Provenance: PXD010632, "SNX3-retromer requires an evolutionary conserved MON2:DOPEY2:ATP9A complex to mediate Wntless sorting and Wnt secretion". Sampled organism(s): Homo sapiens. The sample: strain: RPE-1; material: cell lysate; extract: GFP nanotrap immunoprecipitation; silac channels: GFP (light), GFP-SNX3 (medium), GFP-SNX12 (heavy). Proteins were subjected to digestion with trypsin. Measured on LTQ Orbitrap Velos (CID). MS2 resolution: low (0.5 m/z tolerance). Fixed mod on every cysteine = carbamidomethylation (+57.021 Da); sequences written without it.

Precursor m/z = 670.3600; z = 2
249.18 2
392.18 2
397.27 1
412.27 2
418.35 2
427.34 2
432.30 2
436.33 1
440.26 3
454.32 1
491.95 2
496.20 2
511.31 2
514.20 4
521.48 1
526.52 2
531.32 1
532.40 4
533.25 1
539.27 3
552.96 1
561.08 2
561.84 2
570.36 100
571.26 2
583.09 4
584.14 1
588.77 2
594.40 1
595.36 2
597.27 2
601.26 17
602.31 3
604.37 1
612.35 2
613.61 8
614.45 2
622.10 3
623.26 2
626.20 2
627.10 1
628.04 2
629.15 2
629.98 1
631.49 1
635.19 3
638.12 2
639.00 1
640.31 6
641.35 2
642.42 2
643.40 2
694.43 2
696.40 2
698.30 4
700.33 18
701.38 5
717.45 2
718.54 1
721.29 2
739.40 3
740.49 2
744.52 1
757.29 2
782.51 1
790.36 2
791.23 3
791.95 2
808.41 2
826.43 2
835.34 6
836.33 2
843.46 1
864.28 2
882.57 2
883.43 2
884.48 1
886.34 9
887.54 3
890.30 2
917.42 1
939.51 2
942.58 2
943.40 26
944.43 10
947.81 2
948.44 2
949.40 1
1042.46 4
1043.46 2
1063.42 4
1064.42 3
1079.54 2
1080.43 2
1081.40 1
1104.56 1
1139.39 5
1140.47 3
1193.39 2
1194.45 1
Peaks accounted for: y5 = 514.20 | y6 +S = 601.26 | y7 +V = 700.33 | y8 +W = 886.34 | y9 +G = 943.40 | y10 +V = 1042.46 | y11²⁺ +P = 570.36 | b6 = 640.31 | b7 +V = 739.40 | b7-H2O = 721.29 | y6 iso1 = 602.31 | b6 iso1 = 641.35 | y7 iso1 = 701.38 | y8 iso1 = 887.54 | y9 iso1 = 944.43 | y10 iso1 = 1043.46
Proposed sequence: LSPVGWVSSSQGK(+8)
Match probability: 99%
PTMs: a heavy SILAC label on K13
Protein match: Cdc42 effector protein 1 (CDC42EP1, Q00587)
Protein positions: 18-30
Taxon: Homo sapiens
Residues the ladder does not order: L1-S2, S9-K13